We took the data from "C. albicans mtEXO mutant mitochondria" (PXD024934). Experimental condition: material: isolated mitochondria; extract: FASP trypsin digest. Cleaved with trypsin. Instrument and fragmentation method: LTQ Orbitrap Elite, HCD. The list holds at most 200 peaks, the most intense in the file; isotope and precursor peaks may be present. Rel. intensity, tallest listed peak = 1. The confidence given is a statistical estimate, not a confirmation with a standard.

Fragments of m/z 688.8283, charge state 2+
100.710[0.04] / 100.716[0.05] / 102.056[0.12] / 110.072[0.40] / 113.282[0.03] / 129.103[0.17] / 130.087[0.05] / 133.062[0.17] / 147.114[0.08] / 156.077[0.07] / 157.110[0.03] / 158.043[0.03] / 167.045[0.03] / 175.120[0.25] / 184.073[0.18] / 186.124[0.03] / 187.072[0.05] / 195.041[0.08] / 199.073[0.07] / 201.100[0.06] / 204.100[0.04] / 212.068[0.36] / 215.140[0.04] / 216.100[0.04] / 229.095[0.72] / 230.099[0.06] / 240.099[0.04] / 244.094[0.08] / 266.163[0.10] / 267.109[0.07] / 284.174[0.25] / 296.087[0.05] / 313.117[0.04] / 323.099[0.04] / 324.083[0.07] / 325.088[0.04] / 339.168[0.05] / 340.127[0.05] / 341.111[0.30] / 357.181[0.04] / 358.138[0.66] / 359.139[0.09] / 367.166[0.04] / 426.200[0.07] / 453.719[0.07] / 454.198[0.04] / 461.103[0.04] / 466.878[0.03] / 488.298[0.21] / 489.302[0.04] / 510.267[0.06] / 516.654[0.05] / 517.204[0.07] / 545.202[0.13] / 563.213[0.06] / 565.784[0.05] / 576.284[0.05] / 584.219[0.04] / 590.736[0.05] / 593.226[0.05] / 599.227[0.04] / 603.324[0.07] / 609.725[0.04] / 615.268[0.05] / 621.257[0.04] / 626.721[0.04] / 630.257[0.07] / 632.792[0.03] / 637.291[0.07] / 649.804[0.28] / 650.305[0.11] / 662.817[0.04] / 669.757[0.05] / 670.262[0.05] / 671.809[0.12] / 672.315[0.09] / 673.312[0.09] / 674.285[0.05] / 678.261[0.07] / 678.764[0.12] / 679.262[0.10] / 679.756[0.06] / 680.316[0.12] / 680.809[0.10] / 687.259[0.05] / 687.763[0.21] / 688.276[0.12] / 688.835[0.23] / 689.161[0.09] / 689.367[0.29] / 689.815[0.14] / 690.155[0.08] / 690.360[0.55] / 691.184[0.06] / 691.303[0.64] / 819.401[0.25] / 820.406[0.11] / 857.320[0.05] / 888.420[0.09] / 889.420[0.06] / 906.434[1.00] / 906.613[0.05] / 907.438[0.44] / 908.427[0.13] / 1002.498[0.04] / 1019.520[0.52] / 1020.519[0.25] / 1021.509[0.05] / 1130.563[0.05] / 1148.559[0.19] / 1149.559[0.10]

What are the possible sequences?
NNELSESDANKR [0.99]

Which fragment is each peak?
- immonium E, 102.056
- y1-H2O, 157.110
- y1, 175.120
- int(DA), 187.072
- a2, 201.100
- b2-NH3, 212.068
- int(NE-CO), 216.100
- b2, 229.095
- b2 13C, 230.099
- int(NE), 244.094
- int(NEL-H2O), 339.168
- b3-H2O, 340.127
- b3-NH3, 341.111
- int(NEL), 357.181
- b3, 358.138
- b3 13C, 359.139
- y8 2+, 453.719
- b4-NH3, 454.198
- y4, 488.298
- y4 13C, 489.302
- y9 2+, 510.267
- y10-H2O 2+, 565.784
- y5, 603.324
- parent-NH3 2+, 680.316
- y7, 819.401
- y7 13C, 820.406
- y8-H2O, 888.420
- y8-H2O 13C, 889.420
- y8, 906.434
- y8 13C, 907.438
- y9-NH3, 1002.498
- y9, 1019.520
- y9 13C, 1020.519
- y10, 1148.559
- y10 13C, 1149.559

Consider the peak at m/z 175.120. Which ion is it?
mz=175.120; ion=y1; description=the last residue (R), charge 1+

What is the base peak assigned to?
m/z 906.434 represents y8, namely the last 8 residues (SESDANKR), charge 1+.

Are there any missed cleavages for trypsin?
The sequence shows 1: after K11.

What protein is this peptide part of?
Dephospho-CoA kinase (CAALFM_C505130CA, Q5AK15), residues 151 to 162.